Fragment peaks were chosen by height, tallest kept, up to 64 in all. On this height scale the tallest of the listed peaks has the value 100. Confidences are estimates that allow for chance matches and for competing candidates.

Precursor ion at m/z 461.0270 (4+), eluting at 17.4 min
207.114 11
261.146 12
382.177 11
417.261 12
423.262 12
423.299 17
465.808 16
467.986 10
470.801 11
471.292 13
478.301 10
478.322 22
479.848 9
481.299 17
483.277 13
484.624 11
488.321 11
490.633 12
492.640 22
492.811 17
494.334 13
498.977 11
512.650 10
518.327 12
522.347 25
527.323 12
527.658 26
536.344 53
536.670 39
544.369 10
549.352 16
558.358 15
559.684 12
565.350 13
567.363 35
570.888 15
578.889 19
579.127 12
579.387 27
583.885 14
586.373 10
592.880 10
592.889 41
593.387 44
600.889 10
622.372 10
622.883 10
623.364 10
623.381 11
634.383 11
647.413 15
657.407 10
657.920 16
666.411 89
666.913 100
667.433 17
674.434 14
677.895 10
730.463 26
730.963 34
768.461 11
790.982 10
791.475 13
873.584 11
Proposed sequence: SFFKPTPKRHKILLE 0.90
Theoretical neutral mass: 1840.0723 Da
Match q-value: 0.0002
From protein: Kynureninase (Kynu, Q9CXF0)
Precursor neutral mass: 1840.079 Da
Ions assigned:
207.114 11 a2
261.146 12 y2
382.177 11 b3
417.261 12 ?
423.262 12 ?
423.299 17 ?
465.808 16 ?
467.986 10 ?
470.801 11 ?
471.292 13 ?
478.301 10 ?
478.322 22 ?
479.848 9 ?
481.299 17 ?
483.277 13 ?
484.624 11 ?
488.321 11 ?
490.633 12 ?
492.640 22 ?
492.811 17 ?
494.334 13 ?
498.977 11 ?
512.650 10 ?
518.327 12 ?
522.347 25 ?
527.323 12 ?
527.658 26 b13(3+)
536.344 53 ?
536.670 39 ?
544.369 10 ?
549.352 16 ?
558.358 15 y9-18(2+)
559.684 12 ?
565.350 13 b14(3+)
567.363 35 y9(2+)
570.888 15 ?
578.889 19 ?
579.127 12 ?
579.387 27 ?
583.885 14 ?
586.373 10 ?
592.880 10 ?
592.889 41 ?
593.387 44 ?
600.889 10 ?
622.372 10 ?
622.883 10 ?
623.364 10 ?
623.381 11 ?
634.383 11 ?
647.413 15 internal PKRHK
657.407 10 y11-18(2+)
657.920 16 ?
666.411 89 y11(2+)
666.913 100 y11(2+) iso1
667.433 17 ?
674.434 14 ?
677.895 10 b11(2+)
730.463 26 y12(2+)
730.963 34 y12(2+) iso1
768.461 11 ?
790.982 10 b13(2+)
791.475 13 ?
873.584 11 ?

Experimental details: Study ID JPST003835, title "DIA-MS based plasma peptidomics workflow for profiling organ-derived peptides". Sample: Mus musculus. The sample: material: liver; extract: endogenous peptide extract. Prep note: protease digestion skipped. Data were collected on timsTOF HT.